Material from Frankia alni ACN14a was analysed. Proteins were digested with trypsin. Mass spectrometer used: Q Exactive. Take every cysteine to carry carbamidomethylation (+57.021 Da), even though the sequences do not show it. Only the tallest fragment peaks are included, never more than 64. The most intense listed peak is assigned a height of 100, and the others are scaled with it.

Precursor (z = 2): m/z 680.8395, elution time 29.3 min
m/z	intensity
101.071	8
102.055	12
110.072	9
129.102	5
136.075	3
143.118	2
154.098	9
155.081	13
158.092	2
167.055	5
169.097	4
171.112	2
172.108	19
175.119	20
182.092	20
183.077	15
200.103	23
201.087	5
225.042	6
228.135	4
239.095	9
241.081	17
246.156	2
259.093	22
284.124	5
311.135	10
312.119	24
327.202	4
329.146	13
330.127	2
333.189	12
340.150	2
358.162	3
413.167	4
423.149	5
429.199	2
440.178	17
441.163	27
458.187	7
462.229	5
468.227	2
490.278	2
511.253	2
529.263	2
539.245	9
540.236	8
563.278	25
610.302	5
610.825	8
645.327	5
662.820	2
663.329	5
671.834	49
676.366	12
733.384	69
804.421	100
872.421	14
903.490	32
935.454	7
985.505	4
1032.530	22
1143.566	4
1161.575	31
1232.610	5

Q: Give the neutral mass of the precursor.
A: By the relation M = (m/z − 1.00728) × 2, M is 1359.664 Da.

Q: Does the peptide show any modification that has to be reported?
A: None.

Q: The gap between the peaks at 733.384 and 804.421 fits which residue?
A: The two peaks differ by 71.037; this matches alanine (A), residue mass 71.037.

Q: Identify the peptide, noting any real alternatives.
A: QAEEVAGLTESAR
Assignment confidence: very strong, 99%

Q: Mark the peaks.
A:
| m/z | ion |
|---|---|
| 175.119 | y1 |
| 246.156 | y2 |
| 333.189 | y3 |
| 462.229 | y4 |
| 563.278 | y5 |
| 676.366 | y6 |
| 733.384 | y7 |
| 804.421 | y8 |
| 903.490 | y9 |
| 1032.530 | y10 |
| 1161.575 | y11 |
| 1232.610 | y12 |
| 200.103 | b2 |
| 329.146 | b3 |
| 458.187 | b4 |
| 158.092 | y1-NH3 |
| 1143.566 | y11-H2O |
| 182.092 | b2-H2O |
| 183.077 | b2-NH3 |
| 311.135 | b3-H2O |
| 312.119 | b3-NH3 |
| 440.178 | b4-H2O |
| 441.163 | b4-NH3 |
| 539.245 | b5-H2O |
| 101.071 | a1 |
| 172.108 | a2 |
| 671.834 | prec-H2O++ |
| 143.118 | int(VA-CO) |
| 171.112 | int(VA) |
| 201.087 | int(AE) |
| 228.135 | int(VAG) |
| 241.081 | int(EE-H2O) |
| 259.093 | int(EE) |
| 330.127 | int(AEE) |
| 340.150 | int(EEV-H2O) |
| 358.162 | int(EEV) |
| 429.199 | int(AEEV) |
| 102.055 | immonium E |